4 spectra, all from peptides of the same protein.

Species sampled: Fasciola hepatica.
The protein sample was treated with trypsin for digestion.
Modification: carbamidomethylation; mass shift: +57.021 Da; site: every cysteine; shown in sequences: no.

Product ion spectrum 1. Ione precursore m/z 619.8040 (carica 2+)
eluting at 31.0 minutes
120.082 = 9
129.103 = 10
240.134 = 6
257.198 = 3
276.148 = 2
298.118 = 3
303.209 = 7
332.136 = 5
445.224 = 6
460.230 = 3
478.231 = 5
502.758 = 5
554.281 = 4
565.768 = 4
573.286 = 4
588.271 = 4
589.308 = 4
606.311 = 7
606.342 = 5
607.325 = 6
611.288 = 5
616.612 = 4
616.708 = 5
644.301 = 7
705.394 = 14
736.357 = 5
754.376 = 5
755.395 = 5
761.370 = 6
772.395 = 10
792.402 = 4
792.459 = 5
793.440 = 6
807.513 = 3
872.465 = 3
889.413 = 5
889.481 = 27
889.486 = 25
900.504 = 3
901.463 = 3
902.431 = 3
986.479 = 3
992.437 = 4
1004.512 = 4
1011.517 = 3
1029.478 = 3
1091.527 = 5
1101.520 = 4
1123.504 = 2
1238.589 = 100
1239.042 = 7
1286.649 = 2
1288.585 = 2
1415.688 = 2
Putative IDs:
- FSDPSVTSDRK 0.99
Assigned peaks:
| m/z | ion |
|---|---|
| 303.209 | y2 |
| 606.311 | y5 |
| 705.394 | y6 |
| 889.481 | y8 |
| 1004.512 | y9 |
| 502.758 | y9++ |
| 1091.527 | y10 |
| 129.103 | y1-H2O |
| 589.308 | y5-NH3 |
| 872.465 | y8-NH3 |
| 986.479 | y9-H2O |
| 611.288 | prec-NH3++ |
| 120.082 | imm. F |

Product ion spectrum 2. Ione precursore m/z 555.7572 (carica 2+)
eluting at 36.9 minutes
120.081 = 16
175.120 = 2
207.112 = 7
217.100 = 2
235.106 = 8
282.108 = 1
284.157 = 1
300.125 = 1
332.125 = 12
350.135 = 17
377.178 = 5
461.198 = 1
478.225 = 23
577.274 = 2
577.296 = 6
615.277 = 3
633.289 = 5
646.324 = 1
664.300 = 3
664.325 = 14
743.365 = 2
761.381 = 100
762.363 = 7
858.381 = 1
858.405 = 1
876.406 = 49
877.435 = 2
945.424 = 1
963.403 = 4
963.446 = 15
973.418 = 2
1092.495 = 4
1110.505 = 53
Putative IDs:
- FSDPSVTSDR 0.99
Assigned peaks:
| m/z | ion |
|---|---|
| 175.120 | y1 |
| 377.178 | y3 |
| 478.225 | y4 |
| 577.296 | y5 |
| 664.325 | y6 |
| 761.381 | y7 |
| 876.406 | y8 |
| 963.446 | y9 |
| 235.106 | b2 |
| 350.135 | b3 |
| 633.289 | b6 |
| 461.198 | y4-NH3 |
| 646.324 | y6-H2O |
| 743.365 | y7-H2O |
| 858.405 | y8-H2O |
| 945.424 | y9-H2O |
| 217.100 | b2-H2O |
| 332.125 | b3-H2O |
| 615.277 | b6-H2O |
| 207.112 | a2 |
| 1110.505 | prec |
| 120.081 | imm. F |

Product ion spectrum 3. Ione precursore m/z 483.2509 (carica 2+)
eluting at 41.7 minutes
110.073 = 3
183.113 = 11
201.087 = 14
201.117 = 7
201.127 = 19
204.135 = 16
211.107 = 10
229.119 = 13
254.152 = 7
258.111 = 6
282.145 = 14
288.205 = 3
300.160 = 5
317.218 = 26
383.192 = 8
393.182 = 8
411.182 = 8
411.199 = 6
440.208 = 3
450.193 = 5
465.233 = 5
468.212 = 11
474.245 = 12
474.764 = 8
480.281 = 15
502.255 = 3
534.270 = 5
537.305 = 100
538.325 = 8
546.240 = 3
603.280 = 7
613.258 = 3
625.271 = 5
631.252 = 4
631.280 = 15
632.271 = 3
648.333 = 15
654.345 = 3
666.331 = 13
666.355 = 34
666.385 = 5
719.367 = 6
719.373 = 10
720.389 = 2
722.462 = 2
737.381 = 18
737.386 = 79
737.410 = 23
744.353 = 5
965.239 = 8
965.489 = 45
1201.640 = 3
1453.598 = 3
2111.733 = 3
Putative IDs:
- EVAEGYLGK 0.99
Assigned peaks:
| m/z | ion |
|---|---|
| 204.135 | y2 |
| 317.218 | y3 |
| 480.281 | y4 |
| 537.305 | y5 |
| 666.355 | y6 |
| 737.381 | y7 |
| 229.119 | b2 |
| 300.160 | b3 |
| 648.333 | y6-H2O |
| 719.373 | y7-H2O |
| 211.107 | b2-H2O |
| 282.145 | b3-H2O |
| 411.182 | b4-H2O |
| 468.212 | b5-H2O |
| 631.280 | b6-H2O |
| 744.353 | b7-H2O |
| 201.127 | a2 |
| 474.245 | prec-H2O++ |
| 201.087 | internal-AE |
| 258.111 | internal-AEG |

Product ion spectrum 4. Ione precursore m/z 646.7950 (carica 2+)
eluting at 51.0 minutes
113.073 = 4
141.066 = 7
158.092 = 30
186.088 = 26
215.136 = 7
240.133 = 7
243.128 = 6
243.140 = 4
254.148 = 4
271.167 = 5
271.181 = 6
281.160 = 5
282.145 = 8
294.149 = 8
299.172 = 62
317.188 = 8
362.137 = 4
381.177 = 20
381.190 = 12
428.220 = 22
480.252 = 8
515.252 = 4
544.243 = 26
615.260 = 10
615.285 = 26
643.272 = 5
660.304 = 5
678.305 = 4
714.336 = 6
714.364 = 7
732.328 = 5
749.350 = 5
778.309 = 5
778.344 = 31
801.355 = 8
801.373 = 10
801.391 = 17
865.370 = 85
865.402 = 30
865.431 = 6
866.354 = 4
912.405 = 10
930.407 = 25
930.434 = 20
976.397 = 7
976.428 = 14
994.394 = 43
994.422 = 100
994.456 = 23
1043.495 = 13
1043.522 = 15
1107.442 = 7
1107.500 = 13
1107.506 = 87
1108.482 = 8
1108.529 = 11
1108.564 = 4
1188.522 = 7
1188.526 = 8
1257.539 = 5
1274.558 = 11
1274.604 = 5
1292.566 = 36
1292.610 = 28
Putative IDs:
- NALESYAYSM(ox)K 0.99
Assigned peaks:
| m/z | ion |
|---|---|
| 294.149 | y2 |
| 381.177 | y3 |
| 544.243 | y4 |
| 615.285 | y5 |
| 778.344 | y6 |
| 865.370 | y7 |
| 994.422 | y8 |
| 1107.500 | y9 |
| 186.088 | b2 |
| 299.172 | b3 |
| 428.220 | b4 |
| 515.252 | b5 |
| 678.305 | b6 |
| 749.350 | b7 |
| 912.405 | b8 |
| 976.397 | y8-H2O |
| 281.160 | b3-H2O |
| 282.145 | b3-NH3 |
| 660.304 | b6-H2O |
| 732.328 | b7-NH3 |
| 158.092 | a2 |
| 271.181 | a3 |

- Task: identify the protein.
  Heat shock protein 70 (HSP70, B1NI98).

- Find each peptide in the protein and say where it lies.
  FSDPSVTSDR (75-84), FSDPSVTSDRK (75-85), EVAEGYLGK (126-134), NALESYAYSMK (537-547).

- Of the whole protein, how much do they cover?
  31 out of 645 residues (5%).